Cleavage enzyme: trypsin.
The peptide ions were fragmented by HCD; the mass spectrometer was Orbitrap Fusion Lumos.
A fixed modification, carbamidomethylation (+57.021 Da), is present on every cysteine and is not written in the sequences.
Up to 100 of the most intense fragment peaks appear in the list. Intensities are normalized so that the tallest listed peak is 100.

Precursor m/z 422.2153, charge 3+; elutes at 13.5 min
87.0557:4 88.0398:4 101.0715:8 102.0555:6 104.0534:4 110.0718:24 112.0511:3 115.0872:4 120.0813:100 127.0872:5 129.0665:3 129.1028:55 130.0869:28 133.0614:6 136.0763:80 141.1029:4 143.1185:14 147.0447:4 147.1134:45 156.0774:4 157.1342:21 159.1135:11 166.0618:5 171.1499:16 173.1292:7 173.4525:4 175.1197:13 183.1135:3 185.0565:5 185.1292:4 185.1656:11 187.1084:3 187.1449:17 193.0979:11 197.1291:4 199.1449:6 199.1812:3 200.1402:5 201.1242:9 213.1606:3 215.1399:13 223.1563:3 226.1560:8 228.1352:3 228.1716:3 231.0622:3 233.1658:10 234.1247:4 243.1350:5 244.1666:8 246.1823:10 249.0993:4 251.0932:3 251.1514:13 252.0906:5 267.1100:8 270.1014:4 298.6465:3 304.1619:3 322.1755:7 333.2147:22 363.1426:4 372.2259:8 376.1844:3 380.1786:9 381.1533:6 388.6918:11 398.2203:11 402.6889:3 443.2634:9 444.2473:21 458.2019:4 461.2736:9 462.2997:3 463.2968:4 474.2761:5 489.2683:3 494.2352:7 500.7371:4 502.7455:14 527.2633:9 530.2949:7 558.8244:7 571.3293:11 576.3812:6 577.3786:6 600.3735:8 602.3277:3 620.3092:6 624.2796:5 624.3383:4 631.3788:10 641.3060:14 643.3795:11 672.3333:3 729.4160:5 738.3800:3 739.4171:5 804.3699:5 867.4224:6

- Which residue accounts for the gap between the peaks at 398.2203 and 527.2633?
  Here the gap is 129.0430, a match for glutamate (E) with its residue mass of 129.0426.

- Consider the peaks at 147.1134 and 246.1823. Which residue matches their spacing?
  The residue mass of valine (V) is 99.0684, which matches the gap of 99.0689.

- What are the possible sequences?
  FIHENYQSVK [99%]

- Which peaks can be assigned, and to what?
  m/z 87.0557: immonium N
m/z 101.0715: immonium Q
m/z 102.0555: immonium E
m/z 110.0718: immonium H
m/z 120.0813: immonium F
m/z 129.1028: y1-H2O+
m/z 130.0869: y1-NH3+
m/z 136.0763: immonium Y
m/z 147.1134: y1+
m/z 159.1135: SV-CO internal
m/z 187.1084: SV internal
m/z 223.1563: IH-CO internal
m/z 228.1716: y2-H2O+
m/z 233.1658: a2+
m/z 246.1823: y2+
m/z 249.0993: HE-H2O internal
m/z 251.1514: IH internal
m/z 267.1100: HE internal
m/z 304.1619: y5-NH3++
m/z 333.2147: y3+
m/z 363.1426: HEN-H2O internal
m/z 381.1533: HEN internal
m/z 398.2203: b3+
m/z 402.6889: b6++
m/z 443.2634: y4-H2O+
m/z 444.2473: y4-NH3+
m/z 458.2019: b7-NH3++
m/z 461.2736: y4+
m/z 494.2352: y8-NH3++
m/z 502.7455: y8++
m/z 527.2633: b4+
m/z 624.2796: b5-NH3+
m/z 624.3383: y5+
m/z 641.3060: b5+
m/z 738.3800: y6+
m/z 804.3699: b6+
m/z 867.4224: y7+

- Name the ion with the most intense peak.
  The peak at m/z 120.0813 is assigned to immonium F, which represents the immonium ion of phenylalanine.

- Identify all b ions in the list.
  b3, b4, b5 and b6.

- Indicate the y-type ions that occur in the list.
  y1, y2, y3, y4, y5, y6, y7 and y8.